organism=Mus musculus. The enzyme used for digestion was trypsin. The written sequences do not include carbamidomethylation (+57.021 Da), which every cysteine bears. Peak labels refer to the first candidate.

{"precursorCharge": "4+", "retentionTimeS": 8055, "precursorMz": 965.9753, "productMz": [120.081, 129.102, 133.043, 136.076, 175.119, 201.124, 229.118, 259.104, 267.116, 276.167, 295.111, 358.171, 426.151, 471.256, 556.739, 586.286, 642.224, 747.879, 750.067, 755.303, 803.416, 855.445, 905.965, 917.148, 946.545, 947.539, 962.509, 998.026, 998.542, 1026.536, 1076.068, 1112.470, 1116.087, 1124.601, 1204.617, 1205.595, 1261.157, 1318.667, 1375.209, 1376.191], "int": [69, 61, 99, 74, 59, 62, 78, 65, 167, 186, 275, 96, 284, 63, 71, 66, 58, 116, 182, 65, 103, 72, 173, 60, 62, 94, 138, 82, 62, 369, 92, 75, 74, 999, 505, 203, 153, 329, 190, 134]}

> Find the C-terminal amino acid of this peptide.
Arginine [R].

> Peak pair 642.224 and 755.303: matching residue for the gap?
The observed gap, 113.079, agrees with the residue mass of leucine or isoleucine (L/I), 113.084.

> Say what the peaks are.
y1 +R 175.119 | y2 +T 276.167 | y12++ 747.879 | y14++ +SK 855.445 | y15++ +T 905.965 | y16++ +L 962.509 | y17++ +A 998.026 | y18++ +G 1026.536 | y19++ +V 1076.068 | y20++ +P 1124.601 | y20+++ 750.067 | y21++ +C 1204.617 | y21+++ 803.416 | y22++ +I 1261.157 | y23++ +D 1318.667 | y24++ +I 1375.209 | y24+++ 917.148 | b2 +M(+15.99)F 295.111 | b3 +M 426.151 | b5 +SE 642.224 | b6 +L 755.303 | b10 1112.470 | y20-NH3++ 1116.087 | a2 267.116 | LS internal 201.124 | ID internal 229.118 | SGN internal 259.104 | SGNV internal 358.171 | imm(F) 120.081 | imm(C(cam)) 133.043 | imm(Y) 136.076

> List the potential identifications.
M(+15.99)FMSELSGNVIDICPVGALTSKPYAFTARPWETR
How sure: strong, 95%